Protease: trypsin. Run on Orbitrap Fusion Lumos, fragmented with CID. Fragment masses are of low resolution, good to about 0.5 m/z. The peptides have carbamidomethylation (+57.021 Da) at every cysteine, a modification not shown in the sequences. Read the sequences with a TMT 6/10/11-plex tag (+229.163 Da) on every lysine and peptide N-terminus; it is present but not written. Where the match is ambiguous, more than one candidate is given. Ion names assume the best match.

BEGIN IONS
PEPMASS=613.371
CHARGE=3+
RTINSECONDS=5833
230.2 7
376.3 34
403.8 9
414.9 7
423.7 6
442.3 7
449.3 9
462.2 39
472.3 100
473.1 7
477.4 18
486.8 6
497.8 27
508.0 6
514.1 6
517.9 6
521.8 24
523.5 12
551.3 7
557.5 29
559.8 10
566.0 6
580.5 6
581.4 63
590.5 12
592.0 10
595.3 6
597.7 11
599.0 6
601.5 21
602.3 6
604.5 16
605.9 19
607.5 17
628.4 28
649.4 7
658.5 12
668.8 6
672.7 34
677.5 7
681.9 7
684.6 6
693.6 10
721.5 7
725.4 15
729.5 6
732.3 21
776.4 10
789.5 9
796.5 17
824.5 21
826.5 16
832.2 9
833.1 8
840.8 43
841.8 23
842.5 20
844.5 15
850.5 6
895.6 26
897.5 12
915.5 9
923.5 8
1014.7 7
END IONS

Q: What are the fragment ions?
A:
376.3 → y1
414.9 → b3^2
472.3 → b4^2
521.8 → b5^2
523.5 → y2
557.5 → b6^2
605.9 → b7-18^2
607.5 → precursor-18^3
658.5 → b8^2
672.7 → a2
725.4 → y4
732.3 → b9^2
796.5 → y5
895.6 → y6

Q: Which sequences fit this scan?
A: KLQDVADSFK - very high

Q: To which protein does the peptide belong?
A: RANBP2-like and GRIP domain-containing protein 1 (RGPD1, P0DJD0), residues 1433 to 1442; the same sequence is also encoded elsewhere (other genes: 6).

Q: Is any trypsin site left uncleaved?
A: The peptide has 1, after K1.

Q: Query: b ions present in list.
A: b3, b4, b5, b6, b8 and b9.

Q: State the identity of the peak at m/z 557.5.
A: m/z 557.5: b6^2, the first 6 residues (KLQDVA), charge 2+.